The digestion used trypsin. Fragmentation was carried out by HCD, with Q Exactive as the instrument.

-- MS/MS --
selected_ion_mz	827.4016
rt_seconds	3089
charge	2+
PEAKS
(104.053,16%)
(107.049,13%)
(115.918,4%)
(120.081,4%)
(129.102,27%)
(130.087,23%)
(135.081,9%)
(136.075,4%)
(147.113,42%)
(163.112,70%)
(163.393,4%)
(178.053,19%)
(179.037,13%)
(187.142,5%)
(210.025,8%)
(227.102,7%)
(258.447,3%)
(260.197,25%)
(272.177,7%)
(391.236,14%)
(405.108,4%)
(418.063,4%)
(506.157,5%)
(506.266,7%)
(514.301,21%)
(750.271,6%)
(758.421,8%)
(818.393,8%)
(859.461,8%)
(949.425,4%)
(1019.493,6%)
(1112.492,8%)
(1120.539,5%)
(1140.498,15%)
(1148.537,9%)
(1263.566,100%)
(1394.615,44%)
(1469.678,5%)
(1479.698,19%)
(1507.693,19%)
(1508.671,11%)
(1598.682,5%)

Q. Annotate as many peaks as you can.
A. y1 +K at 147.113, y2 +L at 260.197, y3 +M at 391.236, y4 +D at 506.266, y9 at 1140.498, b4 at 514.301, b6 +PF at 758.421, b7 +T at 859.461, b8 +C[Carbamidomethyl] at 1019.493, b9 +E at 1148.537, b10 +D at 1263.566, b11 +M at 1394.615, b12 +L at 1507.693, y1-H2O at 129.102, y1-NH3 at 130.087, b2-H2O at 227.102, a9 at 1120.539, a12 at 1479.698, prec-H2O^2 at 818.393, int. C[Carbamidomethyl]ED at 405.108, int. TC[Carbamidomethyl]ED at 506.157, int. PFTC[Carbamidomethyl]ED at 750.271, immonium M at 104.053, immonium F at 120.081

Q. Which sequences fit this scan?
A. {"[Acetyl]-TTIRPFTC[Carbamidomethyl]EDMLK": "99%"}

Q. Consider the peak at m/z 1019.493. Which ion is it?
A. The signal at m/z 1019.493 is annotated b8: the first 8 residues (TTIRPFTC), charge 1+.

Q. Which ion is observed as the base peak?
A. m/z: 1263.566 | Ion: b10 | Description: the first 10 residues (TTIRPFTCED), charge 1+